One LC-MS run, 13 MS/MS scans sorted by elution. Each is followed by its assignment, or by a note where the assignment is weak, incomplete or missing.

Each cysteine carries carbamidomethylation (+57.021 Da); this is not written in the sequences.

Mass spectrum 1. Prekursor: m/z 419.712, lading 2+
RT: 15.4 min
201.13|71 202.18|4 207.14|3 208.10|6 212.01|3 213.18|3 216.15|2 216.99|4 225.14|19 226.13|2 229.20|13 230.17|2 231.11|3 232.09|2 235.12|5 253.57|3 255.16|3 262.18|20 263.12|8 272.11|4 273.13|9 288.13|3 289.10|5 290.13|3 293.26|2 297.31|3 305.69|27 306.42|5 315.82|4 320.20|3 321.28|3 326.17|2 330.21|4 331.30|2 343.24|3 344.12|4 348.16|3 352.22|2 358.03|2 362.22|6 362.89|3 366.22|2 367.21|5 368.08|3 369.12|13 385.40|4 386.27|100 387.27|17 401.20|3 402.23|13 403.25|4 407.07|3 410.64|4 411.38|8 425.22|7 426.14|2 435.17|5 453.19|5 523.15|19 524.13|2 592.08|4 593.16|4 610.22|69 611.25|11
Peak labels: 289.10 -> y2, 386.27 -> y3, 523.15 -> y4, 262.18 -> y4++, 610.22 -> y5, 305.69 -> y5++, 229.20 -> b2, 453.19 -> b4, 369.12 -> y3-NH3, 435.17 -> b4-H2O, 201.13 -> a2, 288.13 -> a3, 387.27 -> y3 isotope, 524.13 -> y4 isotope, 611.25 -> y5 isotope
ID: DISHPNR (confidence 99%)
Molecular formula: C34H55N13O12

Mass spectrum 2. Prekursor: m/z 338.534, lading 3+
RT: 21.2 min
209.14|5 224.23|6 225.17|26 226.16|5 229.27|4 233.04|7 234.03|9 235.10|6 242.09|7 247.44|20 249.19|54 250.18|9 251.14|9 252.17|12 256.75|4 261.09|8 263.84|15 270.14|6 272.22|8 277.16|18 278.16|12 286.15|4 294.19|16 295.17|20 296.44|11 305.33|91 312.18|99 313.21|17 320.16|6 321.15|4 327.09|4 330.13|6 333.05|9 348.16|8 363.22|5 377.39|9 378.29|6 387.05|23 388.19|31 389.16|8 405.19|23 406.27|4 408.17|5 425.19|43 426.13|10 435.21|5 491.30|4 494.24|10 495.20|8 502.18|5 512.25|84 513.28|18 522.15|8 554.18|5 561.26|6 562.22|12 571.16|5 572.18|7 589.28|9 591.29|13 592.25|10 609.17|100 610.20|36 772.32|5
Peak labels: 312.18 -> y2, 425.19 -> y3, 512.25 -> y4, 256.75 -> y4++, 609.17 -> y5, 305.33 -> y5++, 772.32 -> y6, 242.09 -> b2, 405.19 -> b3, 502.18 -> b4, 589.28 -> b5, 408.17 -> y3-NH3, 494.24 -> y4-H2O, 591.29 -> y5-H2O, 388.19 -> b3-NH3, 295.17 -> b5++ or y2-NH3, 389.16 -> b3-NH3 isotope, 406.27 -> b3 isotope, 426.13 -> y3 isotope, 513.28 -> y4 isotope, 610.20 -> y5 isotope
ID: KLYPSIHR (confidence 99%)
Molecular formula: C47H76N14O11

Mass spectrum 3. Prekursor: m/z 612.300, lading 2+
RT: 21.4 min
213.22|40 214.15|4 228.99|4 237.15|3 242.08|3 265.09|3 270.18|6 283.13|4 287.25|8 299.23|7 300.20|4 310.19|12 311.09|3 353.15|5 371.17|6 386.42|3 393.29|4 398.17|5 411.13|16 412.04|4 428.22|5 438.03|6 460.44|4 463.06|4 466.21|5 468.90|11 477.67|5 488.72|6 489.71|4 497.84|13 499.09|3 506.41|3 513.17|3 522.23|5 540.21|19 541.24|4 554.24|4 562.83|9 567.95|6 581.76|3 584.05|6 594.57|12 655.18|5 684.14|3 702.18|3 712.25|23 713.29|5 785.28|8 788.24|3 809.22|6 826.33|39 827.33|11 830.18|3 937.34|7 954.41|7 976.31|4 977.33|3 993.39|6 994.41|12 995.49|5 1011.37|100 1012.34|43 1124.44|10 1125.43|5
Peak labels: 310.19 -> y2, 411.13 -> y3, 540.21 -> y4, 655.18 -> y5, 712.25 -> y6, 826.33 -> y7, 954.41 -> y8, 477.67 -> y8++, 1011.37 -> y9, 1124.44 -> y10, 562.83 -> y10++, 213.22 -> b2, 270.18 -> b3, 398.17 -> b4, 522.23 -> y4-H2O, 937.34 -> y8-NH3, 468.90 -> y8-H2O++, 993.39 -> y9-H2O, 994.41 -> y9-NH3, 242.08 -> a3, 785.28 -> a8, 412.04 -> y3 isotope, 713.29 -> y6 isotope, 827.33 -> y7 isotope, 995.49 -> y9-NH3 isotope, 1012.34 -> y9 isotope, 1125.43 -> y10 isotope
ID: VLGQNGDETYK (confidence 99%)
Molecular formula: C52H82N14O20

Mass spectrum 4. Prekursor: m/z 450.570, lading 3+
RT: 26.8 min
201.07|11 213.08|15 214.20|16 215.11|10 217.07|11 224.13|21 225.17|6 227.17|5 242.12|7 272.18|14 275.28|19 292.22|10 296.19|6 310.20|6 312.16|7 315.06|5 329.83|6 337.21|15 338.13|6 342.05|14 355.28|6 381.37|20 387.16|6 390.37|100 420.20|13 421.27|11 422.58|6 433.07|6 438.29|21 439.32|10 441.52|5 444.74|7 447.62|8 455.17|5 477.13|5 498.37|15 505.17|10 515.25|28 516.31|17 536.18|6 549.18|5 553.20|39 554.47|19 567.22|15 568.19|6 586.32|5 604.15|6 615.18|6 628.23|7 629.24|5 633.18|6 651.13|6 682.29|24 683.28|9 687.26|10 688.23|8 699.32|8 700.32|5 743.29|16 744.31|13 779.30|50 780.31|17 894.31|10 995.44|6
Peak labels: 275.28 -> y2, 438.29 -> y3, 567.22 -> y4, 682.29 -> y5, 342.05 -> y5++, 779.30 -> y6, 390.37 -> y6++, 894.31 -> y7, 995.44 -> y8, 498.37 -> y8++, 242.12 -> b2, 355.28 -> b3, 420.20 -> y3-H2O, 549.18 -> y4-H2O, 224.13 -> b2-H2O, 337.21 -> b3-H2O, 553.20 -> b5-H2O, 214.20 -> a2, 447.62 -> y7++ or b8-H2O++, 568.19 -> y4 isotope, 683.28 -> y5 isotope, 780.31 -> y6 isotope
ID: QLLTDPDEYKK (confidence 99%)
Molecular formula: C60H96N14O21

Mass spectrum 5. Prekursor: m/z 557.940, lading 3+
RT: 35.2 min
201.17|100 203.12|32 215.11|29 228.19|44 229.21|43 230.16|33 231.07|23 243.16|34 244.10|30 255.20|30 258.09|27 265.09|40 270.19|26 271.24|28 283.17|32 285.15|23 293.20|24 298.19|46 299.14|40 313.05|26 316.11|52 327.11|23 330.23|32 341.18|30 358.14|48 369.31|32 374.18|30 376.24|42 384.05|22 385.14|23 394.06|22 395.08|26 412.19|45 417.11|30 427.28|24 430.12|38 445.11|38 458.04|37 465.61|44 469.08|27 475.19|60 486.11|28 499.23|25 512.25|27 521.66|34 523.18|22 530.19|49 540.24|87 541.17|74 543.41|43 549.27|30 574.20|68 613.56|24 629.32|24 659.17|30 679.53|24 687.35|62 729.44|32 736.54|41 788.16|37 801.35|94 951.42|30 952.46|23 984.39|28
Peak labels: 499.23 -> y4, 659.17 -> y5, 395.08 -> y6++, 951.42 -> y7, 736.54 -> y11++, 201.17 -> b2, 316.11 -> b3, 285.15 -> y2-H2O, 385.14 -> y3-NH3, 952.46 -> y7 isotope
ID: SIDIEYYECPVKR (confidence 99%)
Molecular formula: C74H114N18O24S

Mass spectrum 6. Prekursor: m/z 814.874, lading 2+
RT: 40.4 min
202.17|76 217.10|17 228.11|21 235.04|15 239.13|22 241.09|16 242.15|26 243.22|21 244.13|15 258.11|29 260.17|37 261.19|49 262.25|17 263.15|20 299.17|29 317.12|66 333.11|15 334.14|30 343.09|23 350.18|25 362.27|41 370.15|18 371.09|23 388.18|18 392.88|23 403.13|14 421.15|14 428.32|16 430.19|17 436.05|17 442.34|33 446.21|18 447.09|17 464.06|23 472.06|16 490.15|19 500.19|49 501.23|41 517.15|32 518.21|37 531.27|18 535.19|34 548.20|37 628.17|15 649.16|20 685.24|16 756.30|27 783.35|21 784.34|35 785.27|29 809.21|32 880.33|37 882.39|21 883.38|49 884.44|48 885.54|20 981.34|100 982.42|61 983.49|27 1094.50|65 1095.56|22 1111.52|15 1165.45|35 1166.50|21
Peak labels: 261.19 -> y2, 362.27 -> y3, 548.20 -> y4, 649.16 -> y5, 809.21 -> y6, 880.33 -> y7, 981.34 -> y8, 1094.50 -> y9, 1165.45 -> y10, 202.17 -> b2, 317.12 -> b3, 464.06 -> b4, 535.19 -> b5, 531.27 -> y4-NH3, 299.17 -> b3-H2O, 446.21 -> b4-H2O, 517.15 -> b5-H2O, 518.21 -> b5-NH3, 436.05 -> a4, 982.42 -> y8 isotope, 1095.56 -> y9 isotope, 1166.50 -> y10 isotope
ID: NSDFAITACTWTNK (confidence 99%)
Molecular formula: C70H105N19O24S

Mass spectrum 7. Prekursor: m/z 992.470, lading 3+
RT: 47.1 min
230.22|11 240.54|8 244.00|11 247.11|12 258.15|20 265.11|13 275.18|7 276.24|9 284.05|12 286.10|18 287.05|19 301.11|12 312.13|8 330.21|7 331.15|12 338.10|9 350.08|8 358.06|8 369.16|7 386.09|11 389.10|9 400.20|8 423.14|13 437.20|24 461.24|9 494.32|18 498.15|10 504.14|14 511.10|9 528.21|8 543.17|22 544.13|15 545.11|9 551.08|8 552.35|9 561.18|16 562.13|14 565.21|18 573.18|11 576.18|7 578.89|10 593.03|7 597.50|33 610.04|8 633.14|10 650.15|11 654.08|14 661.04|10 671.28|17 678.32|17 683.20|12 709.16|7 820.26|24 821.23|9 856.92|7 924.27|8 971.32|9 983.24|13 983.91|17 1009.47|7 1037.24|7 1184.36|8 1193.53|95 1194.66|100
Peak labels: 331.15 -> y3, 543.17 -> y5, 671.28 -> y6, 971.32 -> y9, 551.08 -> y10++, 709.16 -> y13++, 565.21 -> y15+++, 330.21 -> b3, 461.24 -> b4, 924.27 -> b8, 1037.24 -> b9, 1184.36 -> b10, 593.03 -> b10++, 312.13 -> b3-H2O, 1009.47 -> a9
ID: LSEMNPDHIFVQFSDDENADKPDALK (confidence 65%); LSEMNPDHIFVQFSDNENADKPDALK selected as M+1 (confidence 25%)

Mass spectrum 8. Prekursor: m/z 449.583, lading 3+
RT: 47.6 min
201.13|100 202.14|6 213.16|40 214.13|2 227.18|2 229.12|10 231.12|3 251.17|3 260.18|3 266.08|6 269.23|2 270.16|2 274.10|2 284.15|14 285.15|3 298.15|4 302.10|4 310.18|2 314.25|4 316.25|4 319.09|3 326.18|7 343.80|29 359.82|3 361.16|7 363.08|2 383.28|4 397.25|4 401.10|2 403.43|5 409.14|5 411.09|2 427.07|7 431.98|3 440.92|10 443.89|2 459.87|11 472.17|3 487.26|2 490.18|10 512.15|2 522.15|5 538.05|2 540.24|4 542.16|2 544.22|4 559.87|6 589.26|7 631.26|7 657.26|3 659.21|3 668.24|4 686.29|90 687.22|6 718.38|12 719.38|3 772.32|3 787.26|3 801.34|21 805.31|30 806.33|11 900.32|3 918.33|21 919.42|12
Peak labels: 284.15 -> y2, 397.25 -> y3, 544.22 -> y4, 631.26 -> y5, 718.38 -> y6, 359.82 -> y6++, 805.31 -> y7, 918.33 -> y8, 459.87 -> y8++, 559.87 -> y10++, 229.12 -> b2, 298.15 -> b3-H2O, 201.13 -> a2, 719.38 -> y6 isotope, 806.33 -> y7 isotope, 919.42 -> y8 isotope
ID: DLSILSSSFIHK (confidence 99%)
Molecular formula: C61H99N15O19

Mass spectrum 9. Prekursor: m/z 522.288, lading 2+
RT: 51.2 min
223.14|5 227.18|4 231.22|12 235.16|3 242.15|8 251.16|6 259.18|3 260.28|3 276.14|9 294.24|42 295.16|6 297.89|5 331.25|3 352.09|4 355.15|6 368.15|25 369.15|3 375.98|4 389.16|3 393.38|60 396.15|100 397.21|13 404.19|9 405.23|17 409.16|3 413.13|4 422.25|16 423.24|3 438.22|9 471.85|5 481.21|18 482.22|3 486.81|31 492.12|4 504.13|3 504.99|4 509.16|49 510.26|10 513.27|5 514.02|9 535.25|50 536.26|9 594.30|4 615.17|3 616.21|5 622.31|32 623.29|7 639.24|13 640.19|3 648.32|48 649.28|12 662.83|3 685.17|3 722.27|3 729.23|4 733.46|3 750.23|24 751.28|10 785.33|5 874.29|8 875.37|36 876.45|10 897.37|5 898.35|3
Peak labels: 294.24 -> y2, 422.25 -> y3, 535.25 -> y4, 648.32 -> y5, 785.33 -> y6, 393.38 -> y6++, 259.18 -> b2, 396.15 -> b3, 509.16 -> b4, 622.31 -> b5, 750.23 -> b6, 897.37 -> b7, 276.14 -> y2-H2O, 404.19 -> y3-H2O, 405.23 -> y3-NH3, 242.15 -> b2-NH3, 492.12 -> b4-NH3, 231.22 -> a2, 368.15 -> a3, 481.21 -> a4, 594.30 -> a5, 513.27 -> p-H2O++, 397.21 -> b3 isotope, 423.24 -> y3 isotope, 510.26 -> b4 isotope, 536.26 -> y4 isotope, 623.29 -> b5 isotope, 649.28 -> y5 isotope, 751.28 -> b6 isotope, 898.35 -> b7 isotope
ID: (pyro)-QFHLLQFK (confidence 99%)
Molecular formula: C52H74N12O11

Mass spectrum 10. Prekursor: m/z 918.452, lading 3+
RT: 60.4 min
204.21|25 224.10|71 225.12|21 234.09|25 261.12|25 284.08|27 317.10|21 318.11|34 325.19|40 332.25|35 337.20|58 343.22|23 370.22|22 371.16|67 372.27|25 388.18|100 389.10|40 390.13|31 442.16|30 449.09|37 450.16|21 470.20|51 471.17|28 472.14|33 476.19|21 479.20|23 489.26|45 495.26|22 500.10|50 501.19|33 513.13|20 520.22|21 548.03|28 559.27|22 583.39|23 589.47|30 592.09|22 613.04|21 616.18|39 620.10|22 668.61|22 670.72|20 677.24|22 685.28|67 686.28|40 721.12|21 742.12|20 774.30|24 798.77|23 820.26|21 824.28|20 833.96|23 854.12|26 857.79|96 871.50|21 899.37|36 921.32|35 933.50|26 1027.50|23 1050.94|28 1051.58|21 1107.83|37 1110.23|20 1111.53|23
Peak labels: 204.21 -> y2, 388.18 -> y4, 489.26 -> y5, 685.28 -> y7, 343.22 -> y7++, 774.30 -> b7, 370.22 -> y4-H2O, 1111.53 -> y10-NH3, 871.50 -> y8 or b8
ID: LLPGYMVPAYMIEM(ox)EQWPVTPSGK (confidence 50%); LLPGYMVPAYM(ox)IEMEQWPVTPSGK (confidence 30%); LLPGYM(ox)VPAYMIEMEQWPVTPSGK (confidence 10%)

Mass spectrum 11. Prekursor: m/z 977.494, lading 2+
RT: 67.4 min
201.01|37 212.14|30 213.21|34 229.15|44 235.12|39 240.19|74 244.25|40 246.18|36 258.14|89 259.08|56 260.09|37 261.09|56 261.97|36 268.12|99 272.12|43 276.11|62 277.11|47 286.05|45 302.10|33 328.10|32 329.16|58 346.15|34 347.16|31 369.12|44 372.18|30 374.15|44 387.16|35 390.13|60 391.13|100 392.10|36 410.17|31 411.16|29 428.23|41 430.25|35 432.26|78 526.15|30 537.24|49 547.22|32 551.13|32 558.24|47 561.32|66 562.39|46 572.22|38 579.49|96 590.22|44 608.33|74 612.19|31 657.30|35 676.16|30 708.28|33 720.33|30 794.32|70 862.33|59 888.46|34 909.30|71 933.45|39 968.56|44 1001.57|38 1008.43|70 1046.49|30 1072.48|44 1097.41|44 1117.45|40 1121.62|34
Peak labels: 246.18 -> y2, 432.26 -> y3, 547.22 -> y4, 676.16 -> y5, 862.33 -> y7, 933.45 -> y8, 1046.49 -> y9, 1117.45 -> y10, 579.49 -> b5, 708.28 -> b6, 561.32 -> b5-H2O, 968.56 -> p-H2O++
ID: (pyro)-QPEKLEEALASVEDWVK (confidence 99%)
Molecular formula: C88H136N20O30

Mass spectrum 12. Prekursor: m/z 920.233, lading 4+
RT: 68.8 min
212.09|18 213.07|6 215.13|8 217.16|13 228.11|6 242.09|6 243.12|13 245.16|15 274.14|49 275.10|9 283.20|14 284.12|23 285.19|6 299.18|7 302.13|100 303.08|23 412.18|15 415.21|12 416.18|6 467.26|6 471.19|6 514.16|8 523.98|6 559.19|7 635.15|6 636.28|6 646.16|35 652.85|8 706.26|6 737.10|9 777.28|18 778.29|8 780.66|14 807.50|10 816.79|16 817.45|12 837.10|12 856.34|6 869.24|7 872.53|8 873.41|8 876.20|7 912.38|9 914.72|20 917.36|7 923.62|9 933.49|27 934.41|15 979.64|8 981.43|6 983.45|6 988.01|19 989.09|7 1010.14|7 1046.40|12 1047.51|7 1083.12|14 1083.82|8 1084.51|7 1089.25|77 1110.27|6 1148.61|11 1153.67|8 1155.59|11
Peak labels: 706.26 -> y6, 777.28 -> y7, 933.49 -> y9, 467.26 -> y9++, 523.98 -> y10++, 646.16 -> y12++, 302.13 -> b2, 415.21 -> b3, 988.01 -> b17++, 284.12 -> b2-H2O, 274.14 -> a2, 778.29 -> y7 isotope, 934.41 -> y9 isotope
ID: DWIPNAEGTSLYIRPFIIATEPFLGVAASHTYK (confidence 90%)
Molecular formula: C173H257N41O48

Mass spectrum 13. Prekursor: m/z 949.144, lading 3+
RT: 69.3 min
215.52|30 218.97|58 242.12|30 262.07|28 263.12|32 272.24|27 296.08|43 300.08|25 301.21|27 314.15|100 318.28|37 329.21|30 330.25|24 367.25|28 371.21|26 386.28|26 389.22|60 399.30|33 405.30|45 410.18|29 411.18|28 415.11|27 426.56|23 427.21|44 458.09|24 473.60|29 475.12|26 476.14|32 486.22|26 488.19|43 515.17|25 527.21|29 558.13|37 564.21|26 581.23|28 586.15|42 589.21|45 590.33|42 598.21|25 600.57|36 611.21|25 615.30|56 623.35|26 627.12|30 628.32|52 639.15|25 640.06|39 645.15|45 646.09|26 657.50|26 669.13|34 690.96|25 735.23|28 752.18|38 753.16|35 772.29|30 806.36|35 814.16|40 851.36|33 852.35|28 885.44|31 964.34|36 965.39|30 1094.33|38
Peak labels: 318.28 -> y3, 389.22 -> y4, 488.19 -> y5, 589.21 -> y6, 752.18 -> y7, 851.36 -> y8, 964.34 -> y9, 639.15 -> y12++, 218.97 -> b2, 475.12 -> b5, 645.15 -> b7, 300.08 -> y3-H2O, 735.23 -> y7-NH3, 458.09 -> b5-NH3, 515.17 -> b6-NH3, 262.07 -> a3
ID: AM(ox)ANAGISVDFFNITPSEIVYTVAGNK (confidence 90%)
Molecular formula: C127H197N31O41S

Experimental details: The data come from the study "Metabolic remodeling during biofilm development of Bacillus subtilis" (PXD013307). The sample was sourced from Bacillus subtilis subsp. subtilis NCIB 3610 = ATCC 6051 = DSM 10. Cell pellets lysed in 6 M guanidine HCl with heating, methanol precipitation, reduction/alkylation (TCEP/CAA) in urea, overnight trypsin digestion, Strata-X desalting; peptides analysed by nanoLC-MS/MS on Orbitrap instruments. Experimental condition: strain: NCIB 3610; material: pellicle biofilm cells; time: 28 h. Enzymatic digestion was performed using trypsin. Fragmentation | HCD. Fragment m/z values are accurate only to about 0.5.